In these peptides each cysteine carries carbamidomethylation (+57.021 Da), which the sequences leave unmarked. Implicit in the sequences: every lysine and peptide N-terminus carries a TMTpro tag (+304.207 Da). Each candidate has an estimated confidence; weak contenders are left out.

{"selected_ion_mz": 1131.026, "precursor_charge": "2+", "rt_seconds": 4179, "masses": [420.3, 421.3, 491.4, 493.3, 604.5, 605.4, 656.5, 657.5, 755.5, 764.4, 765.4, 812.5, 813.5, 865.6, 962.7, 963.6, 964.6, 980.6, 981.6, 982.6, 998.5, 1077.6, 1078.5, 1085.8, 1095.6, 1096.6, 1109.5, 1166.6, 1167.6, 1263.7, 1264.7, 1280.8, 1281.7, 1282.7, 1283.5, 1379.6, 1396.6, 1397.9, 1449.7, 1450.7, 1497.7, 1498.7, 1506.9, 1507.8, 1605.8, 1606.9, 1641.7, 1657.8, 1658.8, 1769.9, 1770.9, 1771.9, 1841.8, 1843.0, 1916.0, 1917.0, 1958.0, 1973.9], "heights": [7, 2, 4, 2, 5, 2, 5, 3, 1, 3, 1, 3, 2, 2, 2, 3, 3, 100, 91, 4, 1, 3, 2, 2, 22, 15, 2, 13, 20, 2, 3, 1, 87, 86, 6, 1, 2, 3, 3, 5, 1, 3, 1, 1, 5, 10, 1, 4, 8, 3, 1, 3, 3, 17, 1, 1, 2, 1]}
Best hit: DALCTDDADPAGVYFGNR
Match confidence: very high, 99%
PTMs: only the fixed ones
Matched intensity: 63%
Bonds covered: 10 of 17
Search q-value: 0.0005
Protein match: Glycosyl hydrolase (DEJ46_34630, A0A5P2B1J3)
Organism: Streptomyces venezuelae
Residues whose order the peaks leave open: T5-D6, D7-A11, G16-R18
Labelled peaks:
- b1, 420.3
- b1 isotope, 421.3
- b2, 491.4
- y4, 493.3
- b3, 604.5
- b3 isotope, 605.4
- y5, 656.5
- y6, 755.5
- b4, 764.4
- b4 isotope, 765.4
- y7, 812.5
- y9-NH3, 963.6
- y9 or b6, 980.6
- b7 or y10, 1095.6
- b8 or y11, 1166.6
- y12-NH3, 1264.7
- y12, 1281.7
- y12 isotope, 1282.7
- b11, 1449.7
- b12, 1506.9
- b12 isotope, 1507.8
- b13, 1605.8
- y15, 1657.8
- y17, 1841.8
- b15, 1916.0
- b15 isotope, 1917.0

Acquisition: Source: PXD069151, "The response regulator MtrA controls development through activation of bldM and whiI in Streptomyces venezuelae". The sample was sourced from Streptomyces venezuelae. The study asks how the response regulator MtrA controls development in Streptomyces venezuelae, whose deletion mutant is bald on R2YE but sporulates on MYM agar. Wild-type and mtrA deletion strains were grown on MYM or R2YE (without glucose) agar and compared by TMT-multiplexed proteomics. The sample: strain: NRRL B-65442; material: mycelium from agar colonies; time: 5 days; mixed channels: wild type and mtrA deletion, each on MYM agar and R2YE agar; genome: NZ_CP018074.1. Digestion: trypsin. Spectra from Orbitrap Eclipse, fragmentation method CID. Low-resolution MS/MS; allow 0.5 m/z on fragment masses.